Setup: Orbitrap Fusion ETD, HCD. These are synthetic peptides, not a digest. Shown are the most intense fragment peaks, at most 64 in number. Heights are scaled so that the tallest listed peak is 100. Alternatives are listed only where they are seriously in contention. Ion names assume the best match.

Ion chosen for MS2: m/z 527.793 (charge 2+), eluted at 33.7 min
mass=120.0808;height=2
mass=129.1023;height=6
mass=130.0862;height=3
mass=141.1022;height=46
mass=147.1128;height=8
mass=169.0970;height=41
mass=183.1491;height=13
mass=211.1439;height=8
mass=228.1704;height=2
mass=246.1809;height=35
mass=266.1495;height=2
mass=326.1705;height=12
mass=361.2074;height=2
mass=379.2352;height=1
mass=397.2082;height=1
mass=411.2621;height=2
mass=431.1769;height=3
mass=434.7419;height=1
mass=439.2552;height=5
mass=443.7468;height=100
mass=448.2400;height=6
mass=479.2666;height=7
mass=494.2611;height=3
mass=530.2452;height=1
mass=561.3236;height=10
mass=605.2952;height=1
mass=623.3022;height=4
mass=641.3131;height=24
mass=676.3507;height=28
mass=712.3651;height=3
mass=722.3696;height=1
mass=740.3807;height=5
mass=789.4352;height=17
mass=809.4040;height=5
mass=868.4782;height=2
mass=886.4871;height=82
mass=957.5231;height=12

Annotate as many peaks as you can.
147.11 [y1+], 246.18 [y2+], 361.21 [y3+], 448.24 [y4+], 561.32 [y5+], 676.35 [y6+], 789.44 [y7+], 886.49 [y8+], 443.75 [y8++], 957.52 [y9+], 479.27 [y9++], 169.10 [b2+], 266.15 [b3+], 379.24 [b4+], 494.26 [b5+], 809.40 [b8+], 129.10 [y1-H2O+], 130.09 [y1-NH3+], 228.17 [y2-H2O+], 868.48 [y8-H2O+], 434.74 [y8-H2O++], 141.10 [a2+], 183.15 [int PL-CO], 211.14 [int PL], 326.17 [int PLD], 397.21 [int APLD], 431.18 [int DLSD], 439.26 [int PLDL], 641.31 [int PLDLSD]

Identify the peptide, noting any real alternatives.
1. PAPLDLSDVK [99%]